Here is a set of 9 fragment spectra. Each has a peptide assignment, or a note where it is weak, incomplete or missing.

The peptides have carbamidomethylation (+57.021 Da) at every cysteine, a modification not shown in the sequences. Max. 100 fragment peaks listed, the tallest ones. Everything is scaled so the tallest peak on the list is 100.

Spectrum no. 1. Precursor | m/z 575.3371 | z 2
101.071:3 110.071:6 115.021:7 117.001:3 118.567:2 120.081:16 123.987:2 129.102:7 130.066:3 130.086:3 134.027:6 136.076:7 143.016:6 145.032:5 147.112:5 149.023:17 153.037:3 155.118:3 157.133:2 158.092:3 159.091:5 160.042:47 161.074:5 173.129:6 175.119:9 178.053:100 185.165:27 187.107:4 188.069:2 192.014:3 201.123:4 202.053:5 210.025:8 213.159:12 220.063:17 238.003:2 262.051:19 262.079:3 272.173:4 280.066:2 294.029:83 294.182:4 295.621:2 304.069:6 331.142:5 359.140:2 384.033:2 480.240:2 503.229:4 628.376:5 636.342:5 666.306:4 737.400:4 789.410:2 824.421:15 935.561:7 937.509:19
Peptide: LVLSTFSNIR, probability 75%
Observed mass: 1148.660 Da
Peak identities:
* 185.165 = a2
* 937.509 = y8
* 120.081 = immonium F
* 824.421 = y7
* 213.159 = b2
* 175.119 = y1
* 636.342 = y5
* 737.400 = y6
* 158.092 = y1-NH3

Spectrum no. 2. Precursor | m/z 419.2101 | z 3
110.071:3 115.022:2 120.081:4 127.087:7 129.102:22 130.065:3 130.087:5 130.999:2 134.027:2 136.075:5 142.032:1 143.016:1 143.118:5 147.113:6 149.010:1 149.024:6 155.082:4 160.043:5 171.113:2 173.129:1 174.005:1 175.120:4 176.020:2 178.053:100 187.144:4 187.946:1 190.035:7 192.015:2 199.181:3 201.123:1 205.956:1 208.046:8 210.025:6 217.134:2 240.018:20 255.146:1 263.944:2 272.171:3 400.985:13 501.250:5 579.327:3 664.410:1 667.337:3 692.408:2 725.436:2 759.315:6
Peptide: not identified
Observed mass: 1254.608 Da

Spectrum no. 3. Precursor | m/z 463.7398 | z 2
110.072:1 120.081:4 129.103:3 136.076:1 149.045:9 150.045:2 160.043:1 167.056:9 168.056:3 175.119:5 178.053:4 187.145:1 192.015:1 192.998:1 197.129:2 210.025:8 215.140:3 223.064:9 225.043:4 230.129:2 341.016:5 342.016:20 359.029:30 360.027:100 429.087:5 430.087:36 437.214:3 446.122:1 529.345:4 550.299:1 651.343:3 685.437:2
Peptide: QFTIFDR, probability 75%
Observed mass: 925.465 Da
Peak identities:
* 175.119 = y1
* 120.081 = immonium F
* 651.343 = y5
* 437.214 = y3
* 550.299 = y4

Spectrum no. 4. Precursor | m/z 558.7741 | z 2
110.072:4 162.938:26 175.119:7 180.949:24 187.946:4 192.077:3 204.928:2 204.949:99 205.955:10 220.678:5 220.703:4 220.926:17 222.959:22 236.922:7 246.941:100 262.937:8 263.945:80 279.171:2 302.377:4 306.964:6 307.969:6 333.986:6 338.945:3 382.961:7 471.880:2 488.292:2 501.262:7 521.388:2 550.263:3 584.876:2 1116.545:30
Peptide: no reliable match
Observed mass: 1115.534 Da

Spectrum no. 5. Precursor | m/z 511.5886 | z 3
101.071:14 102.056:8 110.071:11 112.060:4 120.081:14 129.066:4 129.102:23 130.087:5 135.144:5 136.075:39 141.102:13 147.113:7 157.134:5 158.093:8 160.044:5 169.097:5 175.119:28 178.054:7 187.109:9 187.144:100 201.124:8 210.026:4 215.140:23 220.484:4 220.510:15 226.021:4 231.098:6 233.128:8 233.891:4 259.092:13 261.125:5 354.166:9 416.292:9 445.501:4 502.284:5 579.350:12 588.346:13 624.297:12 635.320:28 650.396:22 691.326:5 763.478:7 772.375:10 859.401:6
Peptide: TIAPYQSHPAYER, probability 90%
Chemical formula: C69H101N19O21; Calculated mass: 1531.7419 Da; Intensity explained: 56%; Observed mass: 1531.744 Da; Stretches of unproven order: T1-I2, P4-Q6, P9-E12
Peak identities:
* 187.144 = a2
* 136.075 = immonium Y
* 635.320 = y5
* 175.119 = y1
* 215.140 = b2
* 101.071 = immonium Q
* 141.102 = internal AP-CO
* 624.297 = y10++
* 110.071 = immonium H
* 772.375 = y6
* 158.093 = y1-NH3
* 102.056 = immonium E
* 859.401 = y7
* 169.097 = internal AP
* 261.125 = y4-NH3++

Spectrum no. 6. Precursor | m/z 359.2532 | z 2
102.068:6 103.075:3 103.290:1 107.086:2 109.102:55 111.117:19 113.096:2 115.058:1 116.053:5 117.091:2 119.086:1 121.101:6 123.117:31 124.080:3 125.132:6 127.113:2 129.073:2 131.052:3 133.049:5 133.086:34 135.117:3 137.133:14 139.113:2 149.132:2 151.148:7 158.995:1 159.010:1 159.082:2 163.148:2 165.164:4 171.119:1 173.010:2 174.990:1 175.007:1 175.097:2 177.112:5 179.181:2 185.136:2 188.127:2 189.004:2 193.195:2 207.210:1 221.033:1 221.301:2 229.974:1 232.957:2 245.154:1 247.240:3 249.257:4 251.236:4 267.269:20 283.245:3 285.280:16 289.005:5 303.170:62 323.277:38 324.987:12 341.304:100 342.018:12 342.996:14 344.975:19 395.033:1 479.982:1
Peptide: not identified
Observed mass: 716.492 Da

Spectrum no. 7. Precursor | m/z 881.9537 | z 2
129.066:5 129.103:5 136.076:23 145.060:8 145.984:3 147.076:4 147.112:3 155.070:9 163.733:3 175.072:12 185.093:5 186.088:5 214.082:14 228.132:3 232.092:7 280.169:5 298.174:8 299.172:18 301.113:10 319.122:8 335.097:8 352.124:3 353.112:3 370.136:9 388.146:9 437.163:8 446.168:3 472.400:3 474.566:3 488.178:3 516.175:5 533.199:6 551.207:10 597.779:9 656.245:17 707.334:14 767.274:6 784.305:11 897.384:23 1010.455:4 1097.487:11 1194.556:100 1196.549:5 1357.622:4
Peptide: QGLLPLTFADPADYNK, probability 35%
Observed mass: 1761.893 Da
Peak identities:
* 136.076 = immonium Y
* 299.172 = b3
* 707.334 = y6
* 186.088 = b2
* 129.103 = y1-H2O
* 147.112 = y1

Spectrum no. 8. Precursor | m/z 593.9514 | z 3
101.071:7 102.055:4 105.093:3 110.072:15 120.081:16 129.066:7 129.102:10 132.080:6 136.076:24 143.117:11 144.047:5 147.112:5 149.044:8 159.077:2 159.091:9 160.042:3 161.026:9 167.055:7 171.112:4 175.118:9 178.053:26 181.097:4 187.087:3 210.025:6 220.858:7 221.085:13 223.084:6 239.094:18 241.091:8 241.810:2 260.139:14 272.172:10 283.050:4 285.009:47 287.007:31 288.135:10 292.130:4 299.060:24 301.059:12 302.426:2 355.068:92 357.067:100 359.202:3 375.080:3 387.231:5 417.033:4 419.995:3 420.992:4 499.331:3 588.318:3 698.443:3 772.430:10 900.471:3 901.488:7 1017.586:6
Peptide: none found
Observed mass: 1778.832 Da

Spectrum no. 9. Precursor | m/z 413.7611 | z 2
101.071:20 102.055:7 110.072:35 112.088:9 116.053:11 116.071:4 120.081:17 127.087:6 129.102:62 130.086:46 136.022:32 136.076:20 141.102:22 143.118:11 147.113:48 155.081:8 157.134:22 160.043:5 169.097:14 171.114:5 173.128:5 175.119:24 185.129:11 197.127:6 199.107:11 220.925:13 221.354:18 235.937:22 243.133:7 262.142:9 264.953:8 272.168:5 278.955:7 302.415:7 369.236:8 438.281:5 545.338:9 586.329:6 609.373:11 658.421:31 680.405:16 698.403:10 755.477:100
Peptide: APIRLEK, probability 85%
Chemical formula: C37H67N11O10; Calculated mass: 825.5072 Da; Intensity explained: 51%; Observed mass: 825.508 Da; Stretches of unproven order: L5-E6
Peak identities:
* 755.477 = y6
* 129.102 = y1-H2O
* 147.113 = y1
* 130.086 = y1-NH3
* 658.421 = y5
* 141.102 = a2
* 680.405 = b6
* 169.097 = b2
* 609.373 = internal PIRLE
* 112.088 = immonium R-NH3
* 545.338 = y4
* 369.236 = y6-H2O++
* 102.055 = immonium E
* 438.281 = b4

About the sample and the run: Enzyme used for proteolysis: trypsin. The experiment used Orbitrap Fusion as its mass spectrometer. Multiply charged fragments may be listed at their singly charged m/z, since the data were charge-deconvoluted.